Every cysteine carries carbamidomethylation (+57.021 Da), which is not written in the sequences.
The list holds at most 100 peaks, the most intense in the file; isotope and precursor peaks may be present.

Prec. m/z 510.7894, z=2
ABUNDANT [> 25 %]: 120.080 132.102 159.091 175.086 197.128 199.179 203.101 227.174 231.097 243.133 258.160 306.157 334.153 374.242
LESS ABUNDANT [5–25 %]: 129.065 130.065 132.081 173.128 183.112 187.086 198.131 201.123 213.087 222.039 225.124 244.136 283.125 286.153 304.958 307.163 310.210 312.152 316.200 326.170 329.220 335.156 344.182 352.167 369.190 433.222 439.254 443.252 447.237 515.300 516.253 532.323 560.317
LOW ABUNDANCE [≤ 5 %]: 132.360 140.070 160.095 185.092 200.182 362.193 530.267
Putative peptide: LLFWVTEI
ID confidence: 0.95
Formula: C52H77N9O12
Precursor error: -4.8 ppm
Explained intensity: 77%
Measured neutral mass: 1019.564 Da
Residues the ladder does not order: T6-E7
Fragment annotation: 199.18 (a(2)) | 132.10 (y(1)) | 243.13 (y(2)-H2O) | 227.17 (b(2)) | 334.15 (FW internal) | 159.09 (W immonium) | 120.08 (F immonium) | 231.10 (TE internal) | 203.10 (TE-CO internal) | 306.16 (FW-CO internal) | 374.24 (b(3)) | 258.16 (WV-CO internal) | 447.24 (LFW internal) | 433.22 (FWV internal) | 286.15 (WV internal) | 183.11 (VT-H2O internal) | 344.18 (y(3)-H2O) | 532.32 (a(4)) | 560.32 (b(4)) | 201.12 (VT internal) | 244.14 (y(2)-H2O iso1) | 335.16 (FW internal iso1) | 443.25 (y(4)-H2O) | 307.16 (FW-CO internal iso1) | 173.13 (VT-CO internal) | 213.09 (TE-H2O internal) | 362.19 (y(3)) | 200.18 (a(2) iso1) | 160.10 (W immonium iso1)

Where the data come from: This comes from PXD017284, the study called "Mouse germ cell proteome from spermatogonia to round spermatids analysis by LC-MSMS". The sample derives from Mus musculus. Digestion was done with trypsin. For these measurements the instrument was Q Exactive HF and fragmentation was done by HCD.